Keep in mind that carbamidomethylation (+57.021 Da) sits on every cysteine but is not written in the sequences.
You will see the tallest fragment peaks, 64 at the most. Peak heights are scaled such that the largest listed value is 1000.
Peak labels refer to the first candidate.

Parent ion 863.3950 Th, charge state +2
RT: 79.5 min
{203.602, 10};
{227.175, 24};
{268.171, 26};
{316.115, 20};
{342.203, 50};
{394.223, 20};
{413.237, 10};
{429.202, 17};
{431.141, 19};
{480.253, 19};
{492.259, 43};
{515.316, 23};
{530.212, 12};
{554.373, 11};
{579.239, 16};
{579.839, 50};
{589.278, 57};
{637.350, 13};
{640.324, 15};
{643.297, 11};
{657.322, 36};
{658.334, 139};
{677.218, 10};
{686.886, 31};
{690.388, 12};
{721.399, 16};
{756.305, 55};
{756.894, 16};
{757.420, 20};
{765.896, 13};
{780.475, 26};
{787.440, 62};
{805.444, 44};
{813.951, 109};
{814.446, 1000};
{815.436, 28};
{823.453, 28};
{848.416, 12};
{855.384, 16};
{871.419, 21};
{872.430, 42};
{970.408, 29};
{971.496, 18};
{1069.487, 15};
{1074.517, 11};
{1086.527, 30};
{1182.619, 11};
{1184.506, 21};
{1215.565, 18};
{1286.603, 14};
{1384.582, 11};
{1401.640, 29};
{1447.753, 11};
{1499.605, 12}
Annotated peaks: 227.18 (b2+); 316.12 (int. DAE); 342.20 (b3+); 413.24 (b4+); 431.14 (int. DAED); 492.26 (y4+); 658.33 (y6-H3PO4+); 756.31 (y6+); 855.38 (y7+); 871.42 (b8+); 872.43 (y8-H3PO4+); 970.41 (y8+); 971.50 (y9-H3PO4+); 1069.49 (y9+); 1086.53 (y10-H3PO4+); 1184.51 (y10+); 1215.57 (y11-H3PO4+); 1286.60 (y12-H3PO4+); 1384.58 (y12+); 1401.64 (y13-H3PO4+); 1499.61 (y13+)
Best hit: LLDAEDVDVPS[Phospho]PDEK[Label:2H(4)] (confidence 99%)
Molecular formula: C70H109[2H]4N16O32P
Mass error: +3.4 ppm
Bond coverage: 9 of 14
Source protein: Microtubule-actin cross-linking factor 1, isoforms 1/2/3/4/5 (MACF1, Q9UPN3)
Residues: 270-284
Measured neutral mass: 1724.775 Da

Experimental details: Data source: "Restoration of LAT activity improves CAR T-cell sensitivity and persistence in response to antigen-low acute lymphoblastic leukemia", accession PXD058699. The sample was taken from Homo sapiens. Sample conditions: strain: Jurkat (CD22BBz CAR clone) co-incubated with NALM6; material: cells; time: 15 min co-incubation; extract: phosphopeptides (TiO2 and Fe-NTA enrichment); fraction: high pH fraction 5. The proteins had been digested by trypsin. Fragmentation was carried out by HCD, with Q Exactive HF-X as the instrument.